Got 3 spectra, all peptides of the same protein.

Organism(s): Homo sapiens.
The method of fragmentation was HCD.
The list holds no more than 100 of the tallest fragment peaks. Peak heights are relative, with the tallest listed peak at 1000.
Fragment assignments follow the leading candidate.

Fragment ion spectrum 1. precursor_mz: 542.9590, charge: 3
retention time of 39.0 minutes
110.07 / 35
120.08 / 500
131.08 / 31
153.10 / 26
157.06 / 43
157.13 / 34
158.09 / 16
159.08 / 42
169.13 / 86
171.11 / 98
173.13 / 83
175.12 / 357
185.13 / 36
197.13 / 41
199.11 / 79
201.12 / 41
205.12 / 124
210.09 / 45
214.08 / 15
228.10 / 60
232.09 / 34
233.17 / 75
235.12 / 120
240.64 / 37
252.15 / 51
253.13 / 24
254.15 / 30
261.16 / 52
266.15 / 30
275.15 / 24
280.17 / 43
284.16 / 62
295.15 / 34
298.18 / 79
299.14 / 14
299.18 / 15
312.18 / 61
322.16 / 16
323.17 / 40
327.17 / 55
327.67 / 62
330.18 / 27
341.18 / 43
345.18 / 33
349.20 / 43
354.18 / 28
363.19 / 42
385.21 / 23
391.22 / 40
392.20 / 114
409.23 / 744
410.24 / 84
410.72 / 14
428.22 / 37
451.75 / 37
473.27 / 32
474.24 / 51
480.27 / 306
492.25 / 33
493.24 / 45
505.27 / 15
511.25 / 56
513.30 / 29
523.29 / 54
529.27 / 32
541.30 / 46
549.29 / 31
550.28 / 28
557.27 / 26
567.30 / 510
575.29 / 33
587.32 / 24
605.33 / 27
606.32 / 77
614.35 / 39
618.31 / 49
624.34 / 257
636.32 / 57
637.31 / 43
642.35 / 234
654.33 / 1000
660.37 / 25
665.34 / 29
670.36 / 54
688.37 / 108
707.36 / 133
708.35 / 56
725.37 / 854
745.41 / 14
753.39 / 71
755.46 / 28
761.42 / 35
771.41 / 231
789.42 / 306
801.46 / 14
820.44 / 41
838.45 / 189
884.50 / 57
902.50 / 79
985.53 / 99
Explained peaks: 175.12: y1; 312.18: y2; 409.23: y3; 205.12: y3²⁺; 480.27: y4; 240.64: y4²⁺; 567.30: y5; 284.16: y5²⁺; 654.33: y6; 327.67: y6²⁺; 725.37: y7; 363.19: y7²⁺; 838.45: y8; 985.53: y9; 199.11: b2; 298.18: b3; 385.21: b4; 642.35: b7; 789.42: b8; 902.50: b9; 158.09: y1-NH3; 295.15: y2-NH3; 391.22: y3-H2O; 392.20: y3-NH3; 549.29: y5-H2O; 550.28: y5-NH3; 275.15: y5-H2O²⁺; 636.32: y6-H2O; 637.31: y6-NH3; 707.36: y7-H2O; 708.35: y7-NH3; 354.18: y7-H2O²⁺; 820.44: y8-H2O; 410.72: y8-H2O²⁺; 280.17: b3-H2O; 511.25: b6-H2O; 624.34: b7-H2O; 771.41: b8-H2O; 884.50: b9-H2O; 171.11: a2; 614.35: a7; 761.42: a8; 131.08: internal-AS-CO; 157.13: internal-LA-CO; 159.08: internal-AS; 169.13: internal-PV-CO; 173.13: internal-SL-CO; 185.13: internal-LA; 197.13: internal-PV; 201.12: internal-SL; 214.08: internal-SGS-H2O; 232.09: internal-SGS; 233.17: internal-LF-CO; 235.12: internal-PH; 261.16: internal-LF; 341.18: internal-PVSG; 345.18: internal-SGSL; 428.22: internal-PVSGS; 541.30: internal-PVSGSL; 110.07: imm H; 120.08: imm F
Proposed sequence: TPVSGSLFLASSAPHR
Probability: 99%

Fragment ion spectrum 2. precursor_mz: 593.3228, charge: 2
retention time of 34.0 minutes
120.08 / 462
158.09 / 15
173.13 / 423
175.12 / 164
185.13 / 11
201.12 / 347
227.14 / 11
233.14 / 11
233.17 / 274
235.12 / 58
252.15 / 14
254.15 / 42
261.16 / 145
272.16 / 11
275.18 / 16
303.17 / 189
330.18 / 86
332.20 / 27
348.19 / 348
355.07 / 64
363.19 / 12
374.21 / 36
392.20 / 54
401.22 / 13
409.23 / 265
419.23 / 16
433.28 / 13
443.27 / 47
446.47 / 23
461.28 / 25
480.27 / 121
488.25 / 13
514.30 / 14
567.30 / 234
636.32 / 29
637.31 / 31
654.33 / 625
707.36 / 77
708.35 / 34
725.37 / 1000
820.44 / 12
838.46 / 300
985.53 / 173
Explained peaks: 175.12: y1; 409.23: y3; 480.27: y4; 567.30: y5; 654.33: y6; 725.37: y7; 363.19: y7²⁺; 838.46: y8; 985.53: y9; 201.12: b2; 348.19: b3; 461.28: b4; 158.09: y1-NH3; 392.20: y3-NH3; 636.32: y6-H2O; 637.31: y6-NH3; 707.36: y7-H2O; 820.44: y8-H2O; 330.18: b3-H2O; 443.27: b4-H2O; 514.30: b5-H2O; 173.13: a2; 433.28: a4; 185.13: internal-LA; 233.17: internal-LF-CO; 235.12: internal-PH; 254.15: internal-LAS-H2O; 261.16: internal-LF; 272.16: internal-LAS; 332.20: internal-FLA; 419.23: internal-FLAS; 120.08: imm F
Proposed sequence: SLFLASSAPHR
Probability: 99%

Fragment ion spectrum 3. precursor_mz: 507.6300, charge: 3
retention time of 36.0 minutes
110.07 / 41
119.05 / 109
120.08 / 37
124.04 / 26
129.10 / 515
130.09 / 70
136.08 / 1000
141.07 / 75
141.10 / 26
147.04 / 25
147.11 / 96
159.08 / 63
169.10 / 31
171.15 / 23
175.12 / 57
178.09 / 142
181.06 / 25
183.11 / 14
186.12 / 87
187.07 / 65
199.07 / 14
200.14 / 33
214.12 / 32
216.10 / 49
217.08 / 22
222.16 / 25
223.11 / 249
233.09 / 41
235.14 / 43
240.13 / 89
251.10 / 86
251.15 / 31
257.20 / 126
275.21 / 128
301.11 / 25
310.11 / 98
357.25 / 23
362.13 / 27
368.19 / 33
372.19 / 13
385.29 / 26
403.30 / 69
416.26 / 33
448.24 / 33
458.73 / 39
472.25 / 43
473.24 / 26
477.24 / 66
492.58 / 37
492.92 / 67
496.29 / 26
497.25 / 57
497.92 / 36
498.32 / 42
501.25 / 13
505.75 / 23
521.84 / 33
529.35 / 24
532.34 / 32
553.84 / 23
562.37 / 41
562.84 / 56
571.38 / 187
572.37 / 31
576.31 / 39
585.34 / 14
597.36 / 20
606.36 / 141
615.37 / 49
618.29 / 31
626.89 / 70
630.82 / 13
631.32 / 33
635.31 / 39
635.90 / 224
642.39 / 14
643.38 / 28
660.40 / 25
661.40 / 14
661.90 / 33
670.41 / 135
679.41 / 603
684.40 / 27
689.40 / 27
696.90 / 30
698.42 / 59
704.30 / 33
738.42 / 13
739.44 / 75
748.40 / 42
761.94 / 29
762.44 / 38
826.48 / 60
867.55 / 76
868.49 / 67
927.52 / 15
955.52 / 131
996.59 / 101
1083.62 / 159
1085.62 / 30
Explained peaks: 147.11: y1; 275.21: y2; 403.30: y3; 532.34: y4; 660.40: y5; 521.84: y8²⁺; 571.38: y9²⁺; 635.90: y10²⁺; 679.41: y11²⁺; 251.10: b2; 635.31: b5; 748.40: b6; 129.10: y1-H2O; 130.09: y1-NH3; 257.20: y2-H2O; 385.29: y3-H2O; 642.39: y5-H2O; 643.38: y5-NH3; 562.37: y9-H2O²⁺; 626.89: y10-H2O²⁺; 670.41: y11-H2O²⁺; 233.09: b2-H2O; 362.13: b3-H2O; 618.29: b5-NH3; 223.11: a2; 199.07: internal-SE-H2O; 217.08: internal-SE; 472.25: internal-SEVR; 136.08: imm Y
Proposed sequence: YSEVRIIQEKKK
Probability: 99%

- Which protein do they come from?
  Fc receptor-like protein 5 (FCRL5, Q96RD9).

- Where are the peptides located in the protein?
  YSEVRIIQEKKK (924-935), TPVSGSLFLASSAPHR (962-977), SLFLASSAPHR (967-977).

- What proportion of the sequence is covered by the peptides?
  3% (28 of 977 residues).